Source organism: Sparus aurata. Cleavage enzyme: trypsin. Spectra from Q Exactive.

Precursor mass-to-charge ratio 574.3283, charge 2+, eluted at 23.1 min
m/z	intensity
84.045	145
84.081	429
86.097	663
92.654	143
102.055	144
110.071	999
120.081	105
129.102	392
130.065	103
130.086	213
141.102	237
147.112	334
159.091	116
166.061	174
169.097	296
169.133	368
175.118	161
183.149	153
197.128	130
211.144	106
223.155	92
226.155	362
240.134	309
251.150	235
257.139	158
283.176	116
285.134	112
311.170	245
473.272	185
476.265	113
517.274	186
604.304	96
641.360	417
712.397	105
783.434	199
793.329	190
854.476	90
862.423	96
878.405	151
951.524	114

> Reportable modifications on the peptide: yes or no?
None.

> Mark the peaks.
84.08 is imm K-NH3, 129.10 is y1-H2O, 130.09 is y1-NH3, 147.11 is y1, 169.13 is a2, 197.13 is b2, 240.13 is int. PAA, 311.17 is int. PAAA, 473.27 is y5, 476.27 is y11++, 641.36 is y7, 712.40 is y8, 783.43 is y9, 854.48 is y10, 951.52 is y11

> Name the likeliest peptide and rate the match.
{"PVPAAAPAPTGAK": 0.99}

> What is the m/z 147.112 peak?
The ion y1 accounts for m/z 147.112: the last residue (K), charge 1+.